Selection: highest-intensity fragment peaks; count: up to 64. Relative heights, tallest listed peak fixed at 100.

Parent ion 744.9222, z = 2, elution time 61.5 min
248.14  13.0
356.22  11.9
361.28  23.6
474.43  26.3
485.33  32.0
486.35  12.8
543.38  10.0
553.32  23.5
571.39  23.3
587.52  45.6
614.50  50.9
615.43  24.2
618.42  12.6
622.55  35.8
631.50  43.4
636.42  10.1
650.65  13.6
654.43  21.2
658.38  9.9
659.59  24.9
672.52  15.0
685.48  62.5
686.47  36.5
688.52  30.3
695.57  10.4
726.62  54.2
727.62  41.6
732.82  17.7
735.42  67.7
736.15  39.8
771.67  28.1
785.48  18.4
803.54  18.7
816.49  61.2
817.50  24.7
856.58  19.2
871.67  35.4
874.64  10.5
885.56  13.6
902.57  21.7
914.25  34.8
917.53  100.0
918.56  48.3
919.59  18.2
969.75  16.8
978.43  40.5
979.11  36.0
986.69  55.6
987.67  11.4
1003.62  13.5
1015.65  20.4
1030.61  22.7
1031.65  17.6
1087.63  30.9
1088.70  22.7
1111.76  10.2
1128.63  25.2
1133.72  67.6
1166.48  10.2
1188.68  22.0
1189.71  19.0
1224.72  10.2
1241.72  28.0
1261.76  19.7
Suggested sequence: INQFDQGVLLITK 0.99
Chemical formula: C68H113N17O20
Monoisotopic mass: 1487.8348 Da
Mass error: -3.3 ppm
Matched intensity: 35%
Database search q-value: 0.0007
Protein: 1,4-alpha-glucan branching enzyme (SAMN02745229_00033, A0A1M5PM82)
Annotation: y10 1133.72; y9 986.69; y5 587.52; y11++ 631.50; precursor-H2O++ 736.15; y8 871.67; b4-H2O 485.33; y12++ 688.52; b11 1241.72; y4 474.43; b10 1128.63; y3 361.28; b8 902.57; b9 1015.65; y11 1261.76; b7 803.54; b7-H2O 785.48; b8-NH3 885.56; y2 248.14; b5 618.42; b3 356.22; y9 M+1 987.67; b10-NH3 1111.76; b11-NH3 1224.72

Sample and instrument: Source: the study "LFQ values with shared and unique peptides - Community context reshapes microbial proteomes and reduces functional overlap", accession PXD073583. Sample conditions: medium: YCFA medium. Digestion enzyme: trypsin. Precursor fragmentation: CID. Low-resolution MS/MS; allow 0.5 m/z on fragment masses.